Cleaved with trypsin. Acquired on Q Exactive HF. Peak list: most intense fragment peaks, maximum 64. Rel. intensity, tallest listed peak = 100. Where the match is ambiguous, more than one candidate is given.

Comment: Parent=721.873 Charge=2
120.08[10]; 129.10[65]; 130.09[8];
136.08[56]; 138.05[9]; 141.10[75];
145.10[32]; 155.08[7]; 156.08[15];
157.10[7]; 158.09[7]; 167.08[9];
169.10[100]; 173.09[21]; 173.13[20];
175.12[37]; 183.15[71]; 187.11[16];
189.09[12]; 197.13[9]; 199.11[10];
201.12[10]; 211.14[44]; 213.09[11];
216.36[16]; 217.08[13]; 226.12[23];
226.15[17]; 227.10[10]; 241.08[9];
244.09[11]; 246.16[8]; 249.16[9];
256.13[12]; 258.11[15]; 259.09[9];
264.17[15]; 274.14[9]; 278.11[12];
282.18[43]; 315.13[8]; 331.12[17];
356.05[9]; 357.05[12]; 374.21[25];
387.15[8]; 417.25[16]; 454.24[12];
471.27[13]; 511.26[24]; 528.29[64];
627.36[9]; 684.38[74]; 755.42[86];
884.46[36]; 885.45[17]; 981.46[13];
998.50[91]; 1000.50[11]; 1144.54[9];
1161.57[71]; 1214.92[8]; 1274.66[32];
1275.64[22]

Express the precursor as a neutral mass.
Neutral mass: 1441.731 Da; formula: (m/z − 1.00728) × 2.

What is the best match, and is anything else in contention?
1) APLYNEAGVGPQAR [0.99]

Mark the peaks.
175.12 y1
246.16 y2
471.27 y4
528.29 y5
627.36 y6
684.38 y7
755.42 y8
884.46 y9
998.50 y10
1161.57 y11
1274.66 y12
169.10 b2
282.18 b3
158.09 y1-NH3
454.24 y4-NH3
511.26 y5-NH3
1144.54 y11-NH3
264.17 b3-H2O
141.10 a2
129.10 int(GV-CO)
155.08 int(GP)
157.10 int(GV)
183.15 int(PL-CO)
211.14 int(PL)
226.12 int(PQ)
244.09 int(NE)
258.11 int(EAG)
278.11 int(YN)
315.13 int(NEA)
374.21 int(PLY)
136.08 imm(Y)

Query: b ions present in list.
b2 and b3.

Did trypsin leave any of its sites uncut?
Zero.

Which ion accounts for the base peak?
Assignment for m/z 169.10: b2, i.e. the first 2 residues (AP), charge 1+.